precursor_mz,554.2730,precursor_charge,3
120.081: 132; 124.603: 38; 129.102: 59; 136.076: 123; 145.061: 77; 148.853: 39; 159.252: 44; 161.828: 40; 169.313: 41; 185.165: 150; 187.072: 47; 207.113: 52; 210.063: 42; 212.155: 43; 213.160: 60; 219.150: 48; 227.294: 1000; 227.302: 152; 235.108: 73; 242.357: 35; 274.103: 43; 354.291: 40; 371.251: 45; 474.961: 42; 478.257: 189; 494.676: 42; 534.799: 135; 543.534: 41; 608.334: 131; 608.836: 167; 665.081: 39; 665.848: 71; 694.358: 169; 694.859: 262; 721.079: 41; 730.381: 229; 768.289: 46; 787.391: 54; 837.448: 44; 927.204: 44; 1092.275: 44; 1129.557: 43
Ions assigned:
y10 2+ 478.257
y11 2+ 534.799
y12 2+ 608.334
y13 2+ 665.848
y14 2+ 694.358
y16 2+ 787.391
b2 145.061
b3 274.103
imm F 120.081
y12 2+ iso1 608.836
y14 2+ iso1 694.859
Rank 1: SGEGDFLAEGGGVRGPR 0.90
Monoisotopic mass: 1659.7965 Da
Precursor error: +0.4 ppm
Intensity explained: 34%
Bond coverage: 7 of 16
Organism: Homo sapiens
Neutral mass: 1659.797 Da
Order not fixed by the main ion series: A8-R17

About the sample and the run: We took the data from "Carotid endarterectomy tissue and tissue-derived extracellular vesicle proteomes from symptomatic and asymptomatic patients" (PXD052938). The analysed material came from Homo sapiens. Digestion: trypsin. MS/MS on Orbitrap Exploris 480, fragmentation by HCD.